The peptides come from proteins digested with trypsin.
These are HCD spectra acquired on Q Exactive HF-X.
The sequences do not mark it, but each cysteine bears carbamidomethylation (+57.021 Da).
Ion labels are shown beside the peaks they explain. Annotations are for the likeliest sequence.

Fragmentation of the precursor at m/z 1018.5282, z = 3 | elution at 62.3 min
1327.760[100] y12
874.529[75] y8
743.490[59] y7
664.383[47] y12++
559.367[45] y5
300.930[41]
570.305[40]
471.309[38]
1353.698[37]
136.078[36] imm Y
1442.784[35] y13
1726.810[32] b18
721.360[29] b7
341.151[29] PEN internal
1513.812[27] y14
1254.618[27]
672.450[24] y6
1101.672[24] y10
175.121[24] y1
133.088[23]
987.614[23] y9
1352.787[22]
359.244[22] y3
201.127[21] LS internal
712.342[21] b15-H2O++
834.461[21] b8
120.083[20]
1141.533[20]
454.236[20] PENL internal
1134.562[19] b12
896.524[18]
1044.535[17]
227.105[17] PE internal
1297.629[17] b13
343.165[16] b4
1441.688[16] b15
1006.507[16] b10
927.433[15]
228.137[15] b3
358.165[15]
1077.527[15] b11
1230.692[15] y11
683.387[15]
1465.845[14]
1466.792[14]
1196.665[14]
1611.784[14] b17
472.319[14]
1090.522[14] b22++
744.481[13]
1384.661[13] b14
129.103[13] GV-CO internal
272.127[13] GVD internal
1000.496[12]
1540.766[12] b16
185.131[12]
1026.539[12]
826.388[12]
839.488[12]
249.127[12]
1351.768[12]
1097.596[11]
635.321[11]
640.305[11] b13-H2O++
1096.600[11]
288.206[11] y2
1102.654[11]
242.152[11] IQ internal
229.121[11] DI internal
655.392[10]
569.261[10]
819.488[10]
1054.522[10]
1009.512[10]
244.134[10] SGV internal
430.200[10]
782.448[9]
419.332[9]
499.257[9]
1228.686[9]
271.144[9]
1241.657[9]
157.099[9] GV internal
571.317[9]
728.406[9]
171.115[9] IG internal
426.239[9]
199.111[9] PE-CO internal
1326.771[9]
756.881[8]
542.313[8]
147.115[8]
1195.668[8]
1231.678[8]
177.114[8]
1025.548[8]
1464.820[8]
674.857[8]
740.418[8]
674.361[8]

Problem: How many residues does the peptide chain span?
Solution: A total of 30 residues.

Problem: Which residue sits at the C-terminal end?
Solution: Arginine, symbol R.

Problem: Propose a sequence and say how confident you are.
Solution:
1. AGVDIQHIGDAGYSGVADPENLMALSIAIR	very high
Likely also present: IAAGADAIVLDVTTGDGAFMK (2+), giving y1 147.12, b2 185.13, b6 499.26, b9 782.45, y8 826.39, y9 927.43, y11 1141.53, y12 1254.62